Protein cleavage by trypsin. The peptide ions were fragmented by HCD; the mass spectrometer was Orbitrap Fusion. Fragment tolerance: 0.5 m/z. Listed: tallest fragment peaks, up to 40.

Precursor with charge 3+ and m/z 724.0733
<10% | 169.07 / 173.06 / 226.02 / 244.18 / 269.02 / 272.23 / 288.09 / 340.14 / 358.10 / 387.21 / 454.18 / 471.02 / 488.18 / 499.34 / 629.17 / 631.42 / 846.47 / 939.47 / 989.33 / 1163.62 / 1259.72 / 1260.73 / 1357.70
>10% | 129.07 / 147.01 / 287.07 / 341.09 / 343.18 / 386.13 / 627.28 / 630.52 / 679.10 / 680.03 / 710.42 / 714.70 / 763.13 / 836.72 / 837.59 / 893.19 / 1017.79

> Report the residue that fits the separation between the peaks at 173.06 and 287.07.
The gap amounts to 114.01; the matching residue is asparagine (N) at residue mass 114.04.

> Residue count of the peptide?
21 residues.

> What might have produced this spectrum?
DGNVIFPAPPPNKIPQAAPVK
Posterior probability: 99%
Other contenders: none

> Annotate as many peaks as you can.
679.10 = y13^2, 630.52 = y12^2, 287.07 = b3, 763.13 = y15^2, 836.72 = y16^2, 343.18 = y3, 386.13 = b4, 893.19 = y17^2, 147.01 = y1, 710.42 = y7, 129.07 = y1-H2O, 714.70 = y14^2, 358.10 = a4, 1259.72 = y12, 1260.73 = y12 isotope, 173.06 = b2, 499.34 = b5, 269.02 = b3-H2O

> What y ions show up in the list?
y1, y3, y7, y12, y13, y14, y15, y16 and y17.